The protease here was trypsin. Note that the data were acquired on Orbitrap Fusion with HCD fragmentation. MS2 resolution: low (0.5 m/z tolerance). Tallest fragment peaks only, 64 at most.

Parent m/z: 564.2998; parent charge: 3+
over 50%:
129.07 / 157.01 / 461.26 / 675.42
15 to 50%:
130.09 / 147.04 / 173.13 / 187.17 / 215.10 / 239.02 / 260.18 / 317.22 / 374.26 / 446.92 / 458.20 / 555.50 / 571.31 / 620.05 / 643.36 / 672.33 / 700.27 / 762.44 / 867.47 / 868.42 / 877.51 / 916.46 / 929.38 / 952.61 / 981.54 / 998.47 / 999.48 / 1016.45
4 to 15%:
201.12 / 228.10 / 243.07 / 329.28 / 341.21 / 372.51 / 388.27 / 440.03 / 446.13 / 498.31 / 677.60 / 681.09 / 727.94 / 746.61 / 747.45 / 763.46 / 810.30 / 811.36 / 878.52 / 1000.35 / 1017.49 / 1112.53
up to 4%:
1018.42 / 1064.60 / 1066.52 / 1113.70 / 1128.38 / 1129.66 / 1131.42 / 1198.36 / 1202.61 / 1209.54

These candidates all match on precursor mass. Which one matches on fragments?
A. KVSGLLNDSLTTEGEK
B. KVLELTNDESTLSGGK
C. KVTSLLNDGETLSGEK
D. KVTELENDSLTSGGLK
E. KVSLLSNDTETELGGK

Final answer: D, KVTELENDSLTSGGLK. Counting the matched b and y ions gives 6 for A, 8 for B, 5 for C, 17 for D and 5 for E.

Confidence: secure
Ion assignments: [(129.07, "y1-H2O"), (675.42, "y7"), (461.26, "y5"), (147.04, "y1"), (762.44, "y8"), (700.27, "b6"), (929.38, "b8"), (374.26, "y4"), (571.31, "b5"), (998.47, "b9-H2O"), (317.22, "y3"), (877.51, "y9"), (1016.45, "b9"), (260.18, "y2"), (458.20, "b4"), (672.33, "a6"), (228.10, "b2"), (763.46, "y8 isotope"), (329.28, "b3"), (878.52, "y9 isotope"), (1017.49, "b9 isotope"), (1112.53, "b10-NH3"), (1113.70, "b10-NH3 isotope"), (1129.66, "b10")]